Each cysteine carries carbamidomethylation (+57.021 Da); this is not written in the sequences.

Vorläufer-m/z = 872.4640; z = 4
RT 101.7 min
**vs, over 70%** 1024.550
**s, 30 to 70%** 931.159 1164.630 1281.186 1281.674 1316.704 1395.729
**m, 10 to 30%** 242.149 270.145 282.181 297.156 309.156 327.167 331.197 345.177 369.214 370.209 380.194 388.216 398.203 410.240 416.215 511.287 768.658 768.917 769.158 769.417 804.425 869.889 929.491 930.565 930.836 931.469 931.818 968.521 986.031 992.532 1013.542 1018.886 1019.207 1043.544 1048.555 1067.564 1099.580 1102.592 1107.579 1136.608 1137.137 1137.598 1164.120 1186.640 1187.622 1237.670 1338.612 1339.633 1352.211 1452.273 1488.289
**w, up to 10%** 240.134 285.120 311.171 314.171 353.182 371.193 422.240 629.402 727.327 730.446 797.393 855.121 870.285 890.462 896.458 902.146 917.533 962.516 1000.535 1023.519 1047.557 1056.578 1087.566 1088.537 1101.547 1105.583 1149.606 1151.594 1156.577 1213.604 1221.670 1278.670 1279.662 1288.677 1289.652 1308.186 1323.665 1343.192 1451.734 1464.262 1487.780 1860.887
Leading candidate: SSLGAPAISAASFLQDLIHRYGEGDSLTLQQLK (confidence 99%)
Modified residues: none
Calculated mass: 3485.8154 Da
Precursor mass error: +3.3 ppm
Matched intensity: 53%
Cleavages seen: 21 of 32
Neutral mass: 3485.827 Da
Order not fixed by the main ion series: S1-G4, I18-H19, G22-E23, G24-D25, S26-L27, L29-K33
What each peak is: 629.402 y5, 730.446 y6, 930.565 y8, 1102.592 y10, 1288.677 y12, 1451.734 y13, 804.425 y14++, 929.491 y16++, 986.031 y17++, 1043.544 y18++, 1107.579 y19++, 1164.120 y20++, 1237.670 y21++, 1281.186 y22++, 1316.704 y23++, 1352.211 y24++, 1395.729 y25++, 930.836 y25+++, 1452.273 y26++, 968.521 y26+++, 1487.780 y27++, 1024.550 y28+++, 345.177 b4, 416.215 b5, 1013.542 b12, 1308.186 y23-NH3++, 1343.192 y24-H2O++, 270.145 b3-H2O, 327.167 b4-H2O, 398.203 b5-H2O, 240.134 int(APA), 242.149 int(LQ), 282.181 int(PAI), 297.156 int(GAPA), 369.214 int(PAIS), 370.209 int(LQQ), 511.287 int(PAISAA), 1164.630 y20++ 13C, 1488.289 y27++ 13C

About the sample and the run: organism=Homo sapiens. Sample conditions: strain: U2OS; treatment: hydroxyurea; time: 2 h; extract: His10-SUMO-2 conjugate purification (denaturing). Dissociation method: HCD.